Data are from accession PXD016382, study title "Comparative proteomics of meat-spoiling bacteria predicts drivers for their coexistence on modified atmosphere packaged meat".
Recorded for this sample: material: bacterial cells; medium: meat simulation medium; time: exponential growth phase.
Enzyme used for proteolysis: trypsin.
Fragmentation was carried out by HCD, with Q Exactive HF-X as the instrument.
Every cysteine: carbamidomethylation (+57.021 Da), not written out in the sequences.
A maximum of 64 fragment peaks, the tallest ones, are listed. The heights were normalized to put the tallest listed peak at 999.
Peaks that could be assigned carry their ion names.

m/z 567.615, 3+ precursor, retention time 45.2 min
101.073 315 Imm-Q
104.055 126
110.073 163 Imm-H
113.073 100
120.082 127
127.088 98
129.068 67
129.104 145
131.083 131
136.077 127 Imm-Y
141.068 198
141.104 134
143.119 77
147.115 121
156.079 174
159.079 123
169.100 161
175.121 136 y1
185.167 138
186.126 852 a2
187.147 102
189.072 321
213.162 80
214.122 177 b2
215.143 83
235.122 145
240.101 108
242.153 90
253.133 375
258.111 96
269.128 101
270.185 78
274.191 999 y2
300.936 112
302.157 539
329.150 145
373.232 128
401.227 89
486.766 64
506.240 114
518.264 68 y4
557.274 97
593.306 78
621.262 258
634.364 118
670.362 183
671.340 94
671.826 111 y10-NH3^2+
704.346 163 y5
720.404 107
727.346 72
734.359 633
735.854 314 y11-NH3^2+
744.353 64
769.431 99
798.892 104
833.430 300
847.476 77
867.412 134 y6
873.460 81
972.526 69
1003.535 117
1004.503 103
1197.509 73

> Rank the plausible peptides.
NVQQLNHYWEDVR
Chance of being right: 99%
Probably mixed in: MGLVLDM[Oxidation]SPR [z=2] - b2 189.072, b3 302.157, b4 401.227, y6 734.359, y7 833.430, y9 1003.535